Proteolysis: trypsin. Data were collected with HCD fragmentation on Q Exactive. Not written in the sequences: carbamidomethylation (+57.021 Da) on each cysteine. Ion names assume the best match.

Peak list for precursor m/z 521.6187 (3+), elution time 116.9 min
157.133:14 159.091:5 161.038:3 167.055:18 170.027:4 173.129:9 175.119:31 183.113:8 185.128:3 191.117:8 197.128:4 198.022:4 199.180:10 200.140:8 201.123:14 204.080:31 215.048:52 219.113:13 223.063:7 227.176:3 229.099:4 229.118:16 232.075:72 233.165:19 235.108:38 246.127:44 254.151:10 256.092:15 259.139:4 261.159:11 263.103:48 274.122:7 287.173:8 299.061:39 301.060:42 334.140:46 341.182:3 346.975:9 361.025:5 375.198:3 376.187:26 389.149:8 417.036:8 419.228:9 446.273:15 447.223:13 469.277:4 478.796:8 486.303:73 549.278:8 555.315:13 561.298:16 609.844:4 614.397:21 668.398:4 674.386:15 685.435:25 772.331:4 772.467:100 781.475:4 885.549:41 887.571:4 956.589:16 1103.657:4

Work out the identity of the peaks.
175.12 -> y1 | 204.08 -> a2 | 232.08 -> b2 | 259.14 -> y2-NH3 | 287.17 -> internal SAK | 334.14 -> internal DFA | 376.19 -> internal IDF | 389.15 -> internal CID | 419.23 -> internal FAIS | 447.22 -> internal IDFA | 469.28 -> y4-NH3 | 478.80 -> y9^2 | 486.30 -> y4 | 609.84 -> y11^2 | 614.40 -> y5 | 685.44 -> y6 | 772.47 -> y7 | 885.55 -> y8 | 956.59 -> y9 | 1103.66 -> y10

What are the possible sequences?
ACIDFAISAKPLTR
Confidence: 0.99

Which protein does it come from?
Voltage-dependent R-type calcium channel subunit alpha-1E (Cacna1e, Q61290), residues 1448 to 1461; number of other genes with the same peptide: 2.

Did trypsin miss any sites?
None.